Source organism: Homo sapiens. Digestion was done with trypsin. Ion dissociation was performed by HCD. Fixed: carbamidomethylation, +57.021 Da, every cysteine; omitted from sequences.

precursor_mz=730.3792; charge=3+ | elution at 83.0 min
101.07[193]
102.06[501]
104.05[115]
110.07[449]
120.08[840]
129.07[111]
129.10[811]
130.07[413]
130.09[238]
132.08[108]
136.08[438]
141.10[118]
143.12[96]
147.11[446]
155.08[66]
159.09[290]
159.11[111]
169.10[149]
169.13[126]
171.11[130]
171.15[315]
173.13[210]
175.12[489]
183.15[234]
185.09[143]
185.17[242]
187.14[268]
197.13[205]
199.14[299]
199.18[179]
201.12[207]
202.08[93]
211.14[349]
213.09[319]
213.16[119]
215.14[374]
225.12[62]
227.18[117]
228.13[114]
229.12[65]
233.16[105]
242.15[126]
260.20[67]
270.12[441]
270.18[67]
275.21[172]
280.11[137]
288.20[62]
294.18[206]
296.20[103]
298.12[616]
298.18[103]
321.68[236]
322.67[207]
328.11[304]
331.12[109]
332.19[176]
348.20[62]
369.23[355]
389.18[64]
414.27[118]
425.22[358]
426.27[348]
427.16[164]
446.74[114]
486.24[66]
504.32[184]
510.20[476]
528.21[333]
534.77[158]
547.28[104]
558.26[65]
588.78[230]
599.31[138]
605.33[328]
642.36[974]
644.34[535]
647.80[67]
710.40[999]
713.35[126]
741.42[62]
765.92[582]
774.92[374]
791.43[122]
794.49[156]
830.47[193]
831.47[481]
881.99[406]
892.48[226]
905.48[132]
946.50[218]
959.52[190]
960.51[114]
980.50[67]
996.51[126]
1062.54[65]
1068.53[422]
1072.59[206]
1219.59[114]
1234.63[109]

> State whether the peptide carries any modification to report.
Yes. What should be reported: cyclisation to pyroglutamate on the N-terminus.

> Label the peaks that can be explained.
* 710.40 = y12 2+
* 129.10 = y1-H2O
* 298.12 = b2
* 765.92 = y13-H2O 2+
* 102.06 = imm. E
* 831.47 = y14 2+
* 510.20 = b4-H2O
* 110.07 = imm. H
* 147.11 = y1
* 270.12 = a2
* 881.99 = y15 2+
* 774.92 = y13 2+
* 528.21 = b4
* 605.33 = y10 2+
* 159.09 = imm. W
* 130.09 = y1-NH3
* 1072.59 = y9
* 830.47 = y7
* 101.07 = imm. Q
* 959.52 = y8
* 275.21 = y2
* 427.16 = b3
* 280.11 = b2-H2O
* 741.42 = y6-H2O
* 348.20 = int PLH

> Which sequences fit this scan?
[Gln->pyro-Glu]-QWETLEPLHLEAENQIKK (prob. 99%)

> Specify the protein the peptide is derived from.
Nesprin-2 (SYNE2, Q8WXH0), residues 2712 to 2729.

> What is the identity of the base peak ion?
The peak at m/z 710.40 is the ion y12 2+, which here means the last 12 residues (PLHLEAENQIKK), charge 2+.

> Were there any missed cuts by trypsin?
Cleavage was missed after K17, for a total of 1.